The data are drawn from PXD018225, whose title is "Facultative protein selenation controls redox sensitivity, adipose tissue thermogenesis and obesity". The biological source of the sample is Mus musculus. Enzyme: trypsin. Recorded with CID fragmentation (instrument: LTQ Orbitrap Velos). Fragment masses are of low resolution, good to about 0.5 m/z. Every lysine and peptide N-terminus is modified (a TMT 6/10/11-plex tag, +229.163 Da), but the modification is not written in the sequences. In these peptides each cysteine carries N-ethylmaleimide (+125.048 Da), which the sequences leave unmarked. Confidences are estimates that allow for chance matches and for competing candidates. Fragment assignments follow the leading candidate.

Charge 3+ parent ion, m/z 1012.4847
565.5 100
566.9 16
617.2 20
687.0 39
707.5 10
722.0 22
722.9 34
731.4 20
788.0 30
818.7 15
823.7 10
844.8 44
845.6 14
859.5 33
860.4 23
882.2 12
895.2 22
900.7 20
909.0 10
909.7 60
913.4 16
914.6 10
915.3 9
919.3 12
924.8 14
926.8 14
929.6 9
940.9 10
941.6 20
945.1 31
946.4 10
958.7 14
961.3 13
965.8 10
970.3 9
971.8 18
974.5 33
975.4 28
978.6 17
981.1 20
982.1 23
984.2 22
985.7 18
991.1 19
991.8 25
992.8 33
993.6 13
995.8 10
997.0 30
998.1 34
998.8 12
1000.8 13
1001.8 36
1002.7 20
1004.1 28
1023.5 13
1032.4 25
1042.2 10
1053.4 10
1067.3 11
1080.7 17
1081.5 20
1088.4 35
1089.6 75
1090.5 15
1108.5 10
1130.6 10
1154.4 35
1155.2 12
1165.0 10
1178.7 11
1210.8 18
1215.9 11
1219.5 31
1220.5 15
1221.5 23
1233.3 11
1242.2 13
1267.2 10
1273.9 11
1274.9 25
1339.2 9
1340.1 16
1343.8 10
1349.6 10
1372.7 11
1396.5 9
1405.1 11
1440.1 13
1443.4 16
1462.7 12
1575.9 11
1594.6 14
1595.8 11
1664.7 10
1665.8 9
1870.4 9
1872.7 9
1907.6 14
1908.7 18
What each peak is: 617.2 y5 | 859.5 y7 | 974.5 y8 | 1088.4 y9 | 1219.5 y10 | 1462.7 y12 | 1664.7 y14 | 1089.6 y19++ | 565.5 b8++ | 722.0 b11++ | 844.8 b13++ | 909.0 b14++ | 945.1 y16-H2O++ | 860.4 y7 M+1 | 1220.5 y10 M+1 | 1665.8 y14 M+1
Candidate sequences:
1. ELRETVGDLEAMNEMNDELQENAR 99%
PTMs: only the fixed ones
Calculated mass: 3034.4175 Da
Mass error: +4.9 ppm
Matched intensity: 26%
Bond coverage: 11 of 23
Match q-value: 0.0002
From protein: Dynactin subunit 1 (Dctn1, O08788)
Residues: 456-479
Protein's organism: Mus musculus
Precursor neutral mass: 3034.432 Da
Order taken from the database: E1-T5, V6-D8, L9-E10, E18-L19, Q20-R24